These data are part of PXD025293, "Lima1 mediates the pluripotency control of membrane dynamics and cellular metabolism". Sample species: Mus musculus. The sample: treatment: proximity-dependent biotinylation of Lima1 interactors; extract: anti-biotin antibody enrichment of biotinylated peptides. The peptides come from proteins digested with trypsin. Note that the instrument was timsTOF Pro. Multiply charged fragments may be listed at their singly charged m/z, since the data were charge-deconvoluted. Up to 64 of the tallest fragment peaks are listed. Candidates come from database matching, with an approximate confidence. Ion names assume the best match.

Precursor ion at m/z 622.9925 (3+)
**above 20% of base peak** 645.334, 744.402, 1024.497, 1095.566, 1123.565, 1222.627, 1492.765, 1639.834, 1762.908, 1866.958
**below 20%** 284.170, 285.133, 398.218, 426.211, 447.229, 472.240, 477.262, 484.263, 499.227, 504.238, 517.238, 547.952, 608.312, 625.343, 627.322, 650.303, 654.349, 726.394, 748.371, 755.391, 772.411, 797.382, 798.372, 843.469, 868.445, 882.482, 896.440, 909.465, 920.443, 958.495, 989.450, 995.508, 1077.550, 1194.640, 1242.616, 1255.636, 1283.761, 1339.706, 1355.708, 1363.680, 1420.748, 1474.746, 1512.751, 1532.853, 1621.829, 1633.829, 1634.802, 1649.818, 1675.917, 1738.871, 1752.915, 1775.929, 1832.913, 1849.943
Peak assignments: 284.170 (y2 +HK), 447.229 (y3 +Y), 645.334 (y5 +PT), 744.402 (y6 +V), 843.469 (y7 +V), 958.495 (y8 +D), 1242.616 (y10 +FH), 1355.708 (y11 +L), 1492.765 (y12 +H), 1639.834 (y13 +F), 1752.915 (y14 +I), 625.343 (b5), 772.411 (b6 +F), 909.465 (b7 +H), 1024.497 (b8 +D), 1123.565 (b9 +V), 1222.627 (b10 +V), 627.322 (y5-H2O), 726.394 (y6-H2O), 1077.550 (y9-H2O), 1474.746 (y12-H2O), 1621.829 (y13-H2O), 868.445 (y14-NH3^2), 608.312 (b5-NH3), 755.391 (b6-NH3), 504.238 (b8-NH3^2), 1095.566 (a9), 1194.640 (a10), 1866.958 (parent), 285.133 (internal-FH), 398.218 (internal-IFH), 499.227 (internal-FHDV)
Best hit: NIFHLFHDVVPTYHK [secure, 99%]
Molecular formula: C90H127N23O21
Monoisotopic mass: 1865.9577 Da
Mass error: -1.1 ppm
Explained intensity: 78%
Protein match: Centromere/kinetochore protein zw10 homolog (Zw10, O54692)
Residues: 514-528
Protein's organism: Mus musculus
Precursor neutral mass: 1865.956 Da
Order not shown by the fragments: P11-T12, H14-K15